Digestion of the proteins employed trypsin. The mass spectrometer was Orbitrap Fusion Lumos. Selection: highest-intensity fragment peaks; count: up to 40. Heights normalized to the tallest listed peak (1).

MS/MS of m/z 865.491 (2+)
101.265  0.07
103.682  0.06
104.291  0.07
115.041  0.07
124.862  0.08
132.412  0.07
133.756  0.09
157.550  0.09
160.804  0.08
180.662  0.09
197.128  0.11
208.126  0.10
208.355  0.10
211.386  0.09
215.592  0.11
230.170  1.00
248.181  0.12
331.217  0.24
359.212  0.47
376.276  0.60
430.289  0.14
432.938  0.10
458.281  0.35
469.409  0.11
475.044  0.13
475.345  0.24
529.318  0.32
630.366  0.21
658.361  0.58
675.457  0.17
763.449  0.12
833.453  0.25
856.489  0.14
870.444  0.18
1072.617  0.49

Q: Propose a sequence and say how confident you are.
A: (tmt)-EVAEPDGQSLVK(tmt) [almost certain]

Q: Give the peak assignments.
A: 230.170 = intact tag, 331.217 = a1, 359.212 = b1, 376.276 = y1, 430.289 = a2, 458.281 = b2, 475.345 = y2, 529.318 = b3, 630.366 = a4, 658.361 = b4, 675.457 = y4, 856.489 = p-H2O 2+, 870.444 = b6, 1072.617 = y8

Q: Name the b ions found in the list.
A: b1, b2, b3, b4 and b6.

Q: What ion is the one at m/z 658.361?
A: m/z 658.361 is b4: the first 4 residues (EVAE), charge 1+.

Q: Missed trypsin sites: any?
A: Missed sites: 0.

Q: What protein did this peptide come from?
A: ITPR interacting domain containing 2 (ITPRID2, A0A8C0TE66), residues 1340 to 1351; the same sequence is also encoded elsewhere (other genes: 3).